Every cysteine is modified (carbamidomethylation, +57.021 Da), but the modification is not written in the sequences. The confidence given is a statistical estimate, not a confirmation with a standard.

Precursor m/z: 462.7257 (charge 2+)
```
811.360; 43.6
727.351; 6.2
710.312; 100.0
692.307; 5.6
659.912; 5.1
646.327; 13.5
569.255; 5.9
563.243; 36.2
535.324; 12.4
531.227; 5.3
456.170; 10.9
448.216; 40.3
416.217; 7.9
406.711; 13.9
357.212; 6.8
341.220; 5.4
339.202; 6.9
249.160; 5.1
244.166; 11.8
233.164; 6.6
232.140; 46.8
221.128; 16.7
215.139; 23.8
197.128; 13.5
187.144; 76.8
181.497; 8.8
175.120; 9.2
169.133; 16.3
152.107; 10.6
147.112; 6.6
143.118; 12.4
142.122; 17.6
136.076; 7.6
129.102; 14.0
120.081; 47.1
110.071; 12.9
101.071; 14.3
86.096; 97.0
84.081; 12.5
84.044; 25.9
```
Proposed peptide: LTFDTDGR
Conf.: 0.99
Mods: none
Theoretical neutral mass: 923.4349 Da
Error: +2.1 ppm
Intensity explained: 64%
Measured neutral mass: 923.437 Da
Stretches of unproven order: T5-D6
Fragment ions:
```
811.360; 43.6 "y7"
727.351; 6.2 "unassigned"
710.312; 100.0 "y6"
692.307; 5.6 "y6-H2O"
659.912; 5.1 "unassigned"
646.327; 13.5 "unassigned"
569.255; 5.9 "unassigned"
563.243; 36.2 "y5"
535.324; 12.4 "unassigned"
531.227; 5.3 "unassigned"
456.170; 10.9 "unassigned"
448.216; 40.3 "y4"
416.217; 7.9 "unassigned"
406.711; 13.9 "unassigned"
357.212; 6.8 "unassigned"
341.220; 5.4 "unassigned"
339.202; 6.9 "unassigned"
249.160; 5.1 "unassigned"
244.166; 11.8 "unassigned"
233.164; 6.6 "unassigned"
232.140; 46.8 "y2"
221.128; 16.7 "unassigned"
215.139; 23.8 "b2"
197.128; 13.5 "b2-H2O"
187.144; 76.8 "a2"
181.497; 8.8 "unassigned"
175.120; 9.2 "y1"
169.133; 16.3 "unassigned"
152.107; 10.6 "unassigned"
147.112; 6.6 "unassigned"
143.118; 12.4 "unassigned"
142.122; 17.6 "unassigned"
136.076; 7.6 "unassigned"
129.102; 14.0 "unassigned"
120.081; 47.1 "imm(F)"
110.071; 12.9 "unassigned"
101.071; 14.3 "unassigned"
86.096; 97.0 "imm(L/I)"
84.081; 12.5 "unassigned"
84.044; 25.9 "unassigned"
```

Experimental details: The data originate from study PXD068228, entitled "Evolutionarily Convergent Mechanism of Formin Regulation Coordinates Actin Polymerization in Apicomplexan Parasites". This sample is of Toxoplasma gondii ME49 origin. Experimental condition: strain: ME49; extract: in-gel tryptic digest. Protease: trypsin. Mass spectrometer used: Orbitrap Eclipse.